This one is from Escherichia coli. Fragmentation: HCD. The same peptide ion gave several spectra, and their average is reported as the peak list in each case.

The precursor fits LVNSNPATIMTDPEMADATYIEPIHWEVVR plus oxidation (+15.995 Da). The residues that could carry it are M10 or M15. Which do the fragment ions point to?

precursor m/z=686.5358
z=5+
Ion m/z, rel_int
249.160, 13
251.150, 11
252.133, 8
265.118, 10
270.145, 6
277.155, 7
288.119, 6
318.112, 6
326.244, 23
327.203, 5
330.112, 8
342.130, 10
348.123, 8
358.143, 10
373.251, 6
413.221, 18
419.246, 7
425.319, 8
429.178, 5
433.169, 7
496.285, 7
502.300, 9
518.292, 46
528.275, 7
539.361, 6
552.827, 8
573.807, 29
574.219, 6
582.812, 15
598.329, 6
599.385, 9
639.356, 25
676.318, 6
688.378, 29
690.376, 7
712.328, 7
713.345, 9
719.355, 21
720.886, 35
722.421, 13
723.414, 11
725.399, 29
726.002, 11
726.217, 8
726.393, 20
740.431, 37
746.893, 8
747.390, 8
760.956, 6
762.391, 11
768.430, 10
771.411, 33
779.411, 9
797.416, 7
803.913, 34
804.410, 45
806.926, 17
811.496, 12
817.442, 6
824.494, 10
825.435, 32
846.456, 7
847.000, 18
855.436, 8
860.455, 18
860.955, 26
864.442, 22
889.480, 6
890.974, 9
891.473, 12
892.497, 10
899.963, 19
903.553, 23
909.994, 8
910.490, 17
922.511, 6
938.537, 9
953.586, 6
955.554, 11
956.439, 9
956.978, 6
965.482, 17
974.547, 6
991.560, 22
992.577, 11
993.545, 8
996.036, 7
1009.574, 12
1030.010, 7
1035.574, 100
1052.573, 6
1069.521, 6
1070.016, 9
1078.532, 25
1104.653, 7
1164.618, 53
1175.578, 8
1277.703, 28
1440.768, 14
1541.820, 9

Compatible with y18+++ at 719.355, y16++ at 965.482 and y18++ at 1078.532: M10. Not compatible: M15. M10 carries the modification: LVNSNPATIM[+15.9949]TDPEMADATYIEPIHWEVVR.

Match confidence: confident
Fragment assignments: 249.160 = int. YI-CO, 251.150 = int. IH, 252.133 = int. PAT-H2O, 265.118 = int. TY, 270.145 = int. PAT, 277.155 = int. YI, 288.119 = int. DAT, 318.112 = int. MAD, 327.203 = b3, 342.130 = int. DPE, 358.143 = int. PEM, 413.221 = y6++, 429.178 = int. PEMA, 502.300 = y4, 518.292 = y8++, 528.275 = b5, 573.807 = y9-H2O++, 582.812 = y9++, 639.356 = y10++, 688.378 = y5, 719.355 = y18+++, 720.886 = y11++, 762.391 = int. PIHWEV, 771.411 = y12++, 779.411 = b8-H2O, 797.416 = b8, 806.926 = y13++, 825.435 = y6, 855.436 = y14-H2O++, 864.442 = y14++, 892.497 = b9-H2O, 899.963 = y15++, 956.978 = y16-NH3++, 965.482 = y16++, 993.545 = b10-CH4SO, 1030.010 = y17++, 1035.574 = y8, 1069.521 = y18-H2O++, 1070.016 = y18-NH3++, 1078.532 = y18++, 1164.618 = y9, 1277.703 = y10, 1440.768 = y11, 1541.820 = y12